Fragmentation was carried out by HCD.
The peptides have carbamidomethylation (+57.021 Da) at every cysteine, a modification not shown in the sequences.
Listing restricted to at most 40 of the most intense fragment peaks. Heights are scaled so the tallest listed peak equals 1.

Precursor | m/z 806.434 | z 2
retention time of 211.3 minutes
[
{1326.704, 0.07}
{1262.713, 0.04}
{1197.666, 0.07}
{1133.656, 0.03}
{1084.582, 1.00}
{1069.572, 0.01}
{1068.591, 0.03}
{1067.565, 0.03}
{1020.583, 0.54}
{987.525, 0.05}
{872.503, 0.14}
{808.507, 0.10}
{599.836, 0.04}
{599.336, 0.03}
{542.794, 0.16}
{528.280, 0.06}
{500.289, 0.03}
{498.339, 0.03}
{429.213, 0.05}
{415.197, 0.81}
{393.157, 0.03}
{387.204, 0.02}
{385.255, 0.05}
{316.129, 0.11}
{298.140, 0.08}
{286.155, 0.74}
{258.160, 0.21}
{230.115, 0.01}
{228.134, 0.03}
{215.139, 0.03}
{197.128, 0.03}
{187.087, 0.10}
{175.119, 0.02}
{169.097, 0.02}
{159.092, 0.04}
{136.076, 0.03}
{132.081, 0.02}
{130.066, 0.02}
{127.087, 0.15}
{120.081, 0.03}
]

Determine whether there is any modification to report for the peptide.
Yes, the following: oxidation on M10.

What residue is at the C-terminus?
Arginine, R.

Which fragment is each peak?
* 175.119 = y1
* 385.255 = y3
* 498.339 = y4
* 872.503 = y8
* 987.525 = y9
* 1084.582 = y10
* 542.794 = y10++
* 1197.666 = y11
* 599.336 = y11++
* 1326.704 = y12
* 286.155 = b2
* 415.197 = b3
* 528.280 = b4
* 808.507 = y8-CH4SO
* 1020.583 = y10-CH4SO
* 1262.713 = y12-CH4SO
* 258.160 = a2
* 387.204 = a3
* 500.289 = a4
* 228.134 = int. GGL
* 316.129 = int. WE
* 429.213 = int. WEI
* 159.092 = imm. W
* 599.836 = y11++ isotope

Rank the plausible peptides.
VWEIPDGGLM(ox)LPLR
ID confidence: 99%

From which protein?
Coronin-1A (CORO1A, P31146), residues 108 to 121.